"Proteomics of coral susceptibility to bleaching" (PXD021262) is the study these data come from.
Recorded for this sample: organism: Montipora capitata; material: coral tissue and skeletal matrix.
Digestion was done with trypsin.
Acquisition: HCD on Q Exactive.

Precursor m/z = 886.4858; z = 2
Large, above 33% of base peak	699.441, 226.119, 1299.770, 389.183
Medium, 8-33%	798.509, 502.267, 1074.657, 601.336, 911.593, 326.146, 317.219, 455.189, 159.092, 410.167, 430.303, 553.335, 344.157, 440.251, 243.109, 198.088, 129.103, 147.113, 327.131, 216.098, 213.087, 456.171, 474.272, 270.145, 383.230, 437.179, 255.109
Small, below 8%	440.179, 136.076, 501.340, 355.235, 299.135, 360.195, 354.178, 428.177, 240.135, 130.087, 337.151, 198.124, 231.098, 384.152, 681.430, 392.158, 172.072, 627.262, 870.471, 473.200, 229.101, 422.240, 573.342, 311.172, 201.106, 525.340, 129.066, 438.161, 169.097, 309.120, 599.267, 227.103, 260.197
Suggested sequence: AGNTEPQYIVPTAIGIK - 99%
Theoretical neutral mass: 1770.9516 Da | Explained intensity: 78% | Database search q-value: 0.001 | Precursor neutral mass: 1770.957 Da | Peptide ends: one end was not made by the enzyme | Residues the ladder does not order: A1-G2, P6-Q7, P11-T12
Peak labels: 147.11 is y1+, 260.20 is y2+, 317.22 is y3+, 430.30 is y4+, 501.34 is y5+, 699.44 is y7+, 798.51 is y8+, 911.59 is y9+, 1074.66 is y10+, 1299.77 is y12+, 129.07 is b2+, 243.11 is b3+, 344.16 is b4+, 473.20 is b5+, 129.10 is y1-H2O+, 130.09 is y1-NH3+, 681.43 is y7-H2O+, 326.15 is b4-H2O+, 327.13 is b4-NH3+, 455.19 is b5-H2O+, 456.17 is b5-NH3+, 172.07 is internal GN, 198.09 is internal NT-H2O, 198.12 is internal PQ-CO, 213.09 is internal TE-H2O, 216.10 is internal NT, 226.12 is internal PQ, 227.10 is internal EP, 231.10 is internal TE, 270.15 is internal PTA, 355.24 is internal AIGI, 383.23 is internal PTAI, 389.18 is internal PQY, 440.25 is internal PTAIG, 502.27 is internal PQYI, 553.34 is internal PTAIGI, 601.34 is internal PQYIV, 136.08 is Y immonium